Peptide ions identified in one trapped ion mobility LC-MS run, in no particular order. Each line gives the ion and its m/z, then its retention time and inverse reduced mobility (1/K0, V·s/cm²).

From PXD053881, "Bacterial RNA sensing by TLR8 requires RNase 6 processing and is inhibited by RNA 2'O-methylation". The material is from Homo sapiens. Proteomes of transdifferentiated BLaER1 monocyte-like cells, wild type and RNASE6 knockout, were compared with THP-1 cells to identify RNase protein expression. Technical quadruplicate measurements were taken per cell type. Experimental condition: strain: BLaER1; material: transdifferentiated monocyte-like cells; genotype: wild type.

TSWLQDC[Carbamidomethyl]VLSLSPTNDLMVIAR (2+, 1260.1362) RT 92.0 min; 1/K0 = 1.316
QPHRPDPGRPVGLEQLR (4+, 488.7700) RT 24.0 min; 1/K0 = 0.841
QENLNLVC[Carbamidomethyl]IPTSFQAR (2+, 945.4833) RT 75.9 min; 1/K0 = 1.113
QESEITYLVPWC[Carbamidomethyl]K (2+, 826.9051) RT 76.3 min; 1/K0 = 1.025
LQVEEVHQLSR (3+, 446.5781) RT 26.7 min; 1/K0 = 0.765
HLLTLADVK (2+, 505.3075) RT 38.5 min; 1/K0 = 0.865
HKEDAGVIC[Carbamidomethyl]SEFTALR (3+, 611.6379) RT 48.3 min; 1/K0 = 0.832
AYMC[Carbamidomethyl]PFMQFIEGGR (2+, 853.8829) RT 86.6 min; 1/K0 = 1.059
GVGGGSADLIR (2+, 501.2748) RT 24.3 min; 1/K0 = 0.844
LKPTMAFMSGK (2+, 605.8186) RT 36.1 min; 1/K0 = 0.916
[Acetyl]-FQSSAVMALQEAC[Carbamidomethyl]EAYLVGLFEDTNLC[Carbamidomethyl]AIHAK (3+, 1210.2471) RT 95.2 min; 1/K0 = 1.375
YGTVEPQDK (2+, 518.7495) RT 8.7 min; 1/K0 = 0.843
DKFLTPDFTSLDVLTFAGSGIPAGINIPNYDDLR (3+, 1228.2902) RT 94.7 min; 1/K0 = 1.209
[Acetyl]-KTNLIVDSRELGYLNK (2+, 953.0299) RT 81.7 min; 1/K0 = 1.211
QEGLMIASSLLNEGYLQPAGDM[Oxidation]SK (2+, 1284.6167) RT 85.4 min; 1/K0 = 1.328
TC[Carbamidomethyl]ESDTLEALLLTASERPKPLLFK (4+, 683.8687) RT 86.8 min; 1/K0 = 0.960
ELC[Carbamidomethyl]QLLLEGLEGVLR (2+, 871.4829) RT 95.2 min; 1/K0 = 1.103
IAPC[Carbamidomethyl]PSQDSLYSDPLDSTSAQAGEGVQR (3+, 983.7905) RT 63.7 min; 1/K0 = 1.018
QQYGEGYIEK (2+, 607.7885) RT 22.7 min; 1/K0 = 0.910
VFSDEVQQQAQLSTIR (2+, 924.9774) RT 54.3 min; 1/K0 = 1.103
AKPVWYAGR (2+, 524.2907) RT 17.4 min; 1/K0 = 0.849
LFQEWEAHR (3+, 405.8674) RT 33.9 min; 1/K0 = 0.697
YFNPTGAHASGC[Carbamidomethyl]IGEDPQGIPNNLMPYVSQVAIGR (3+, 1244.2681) RT 83.8 min; 1/K0 = 1.093
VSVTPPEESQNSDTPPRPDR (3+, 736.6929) RT 26.9 min; 1/K0 = 0.866
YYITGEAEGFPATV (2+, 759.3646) RT 76.2 min; 1/K0 = 0.995
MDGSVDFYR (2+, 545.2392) RT 38.0 min; 1/K0 = 0.863
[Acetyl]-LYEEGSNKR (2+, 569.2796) RT 10.1 min; 1/K0 = 0.917
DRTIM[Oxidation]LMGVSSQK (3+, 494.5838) RT 63.3 min; 1/K0 = 0.802
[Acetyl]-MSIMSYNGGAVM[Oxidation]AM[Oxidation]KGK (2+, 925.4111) RT 43.5 min; 1/K0 = 1.099
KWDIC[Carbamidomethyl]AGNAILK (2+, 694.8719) RT 53.4 min; 1/K0 = 0.975
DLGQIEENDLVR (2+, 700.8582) RT 57.9 min; 1/K0 = 1.021
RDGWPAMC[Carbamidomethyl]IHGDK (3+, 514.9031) RT 29.0 min; 1/K0 = 0.814
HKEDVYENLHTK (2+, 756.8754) RT 7.7 min; 1/K0 = 1.009
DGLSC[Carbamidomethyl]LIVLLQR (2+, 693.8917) RT 91.1 min; 1/K0 = 0.966
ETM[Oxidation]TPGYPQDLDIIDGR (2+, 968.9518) RT 68.4 min; 1/K0 = 1.134
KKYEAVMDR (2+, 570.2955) RT 6.8 min; 1/K0 = 0.877
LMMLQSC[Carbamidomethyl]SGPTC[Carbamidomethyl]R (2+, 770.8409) RT 40.6 min; 1/K0 = 1.012
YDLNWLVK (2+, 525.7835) RT 73.2 min; 1/K0 = 0.851
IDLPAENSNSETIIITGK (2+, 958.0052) RT 66.3 min; 1/K0 = 1.129
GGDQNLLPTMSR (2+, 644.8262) RT 44.1 min; 1/K0 = 0.914
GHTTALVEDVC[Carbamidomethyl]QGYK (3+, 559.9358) RT 34.1 min; 1/K0 = 0.802
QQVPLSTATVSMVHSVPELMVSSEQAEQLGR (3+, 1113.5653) RT 84.4 min; 1/K0 = 1.114
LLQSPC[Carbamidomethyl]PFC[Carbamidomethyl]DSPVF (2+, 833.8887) RT 84.8 min; 1/K0 = 1.044
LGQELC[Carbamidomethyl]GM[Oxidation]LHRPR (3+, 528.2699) RT 22.8 min; 1/K0 = 0.787
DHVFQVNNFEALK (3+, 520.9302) RT 59.1 min; 1/K0 = 0.817
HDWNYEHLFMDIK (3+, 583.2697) RT 70.0 min; 1/K0 = 0.859
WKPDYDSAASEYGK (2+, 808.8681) RT 32.4 min; 1/K0 = 1.008
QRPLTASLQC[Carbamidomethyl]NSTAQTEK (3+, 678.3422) RT 19.6 min; 1/K0 = 0.866